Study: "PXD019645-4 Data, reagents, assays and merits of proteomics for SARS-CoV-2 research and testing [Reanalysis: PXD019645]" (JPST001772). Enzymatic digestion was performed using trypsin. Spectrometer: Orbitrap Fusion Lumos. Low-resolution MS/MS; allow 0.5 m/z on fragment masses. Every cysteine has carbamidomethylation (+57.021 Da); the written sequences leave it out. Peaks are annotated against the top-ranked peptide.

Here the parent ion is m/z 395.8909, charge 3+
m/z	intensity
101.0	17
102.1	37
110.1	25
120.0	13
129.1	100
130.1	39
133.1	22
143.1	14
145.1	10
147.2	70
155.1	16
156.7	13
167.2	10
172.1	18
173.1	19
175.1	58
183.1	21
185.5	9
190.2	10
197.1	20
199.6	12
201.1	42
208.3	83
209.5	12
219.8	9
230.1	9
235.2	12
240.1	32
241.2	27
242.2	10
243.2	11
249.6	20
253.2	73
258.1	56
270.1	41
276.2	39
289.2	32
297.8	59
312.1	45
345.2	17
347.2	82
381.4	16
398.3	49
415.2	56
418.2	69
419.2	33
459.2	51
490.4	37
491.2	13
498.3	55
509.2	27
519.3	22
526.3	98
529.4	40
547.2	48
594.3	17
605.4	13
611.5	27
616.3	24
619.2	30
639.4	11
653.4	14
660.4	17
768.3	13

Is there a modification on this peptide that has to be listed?
No modifications to list.

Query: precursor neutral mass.
By the relation M = (m/z − 1.00728) × 3, M is 1184.651 Da.

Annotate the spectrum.
129.1 is y1-H2O, 526.3 is b4, 347.2 is y3, 147.2 is y1, 418.2 is y4, 459.2 is y8²⁺, 398.3 is b3, 547.2 is y5, 270.1 is b2, 276.2 is y2, 660.4 is y6, 768.3 is b6, 199.6 is b3²⁺, 639.4 is b5

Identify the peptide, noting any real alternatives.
{"LRQQLEAAEK": "99%"}

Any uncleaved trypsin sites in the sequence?
Missed cleavage count: 1; located after R2.

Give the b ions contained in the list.
b2, b3, b4, b5 and b6.

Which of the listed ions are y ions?
y1, y2, y3, y4, y5, y6 and y8.

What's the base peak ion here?
Peak m/z 129.1 -> y1-H2O: the last residue (K), charge 1+ after loss of water.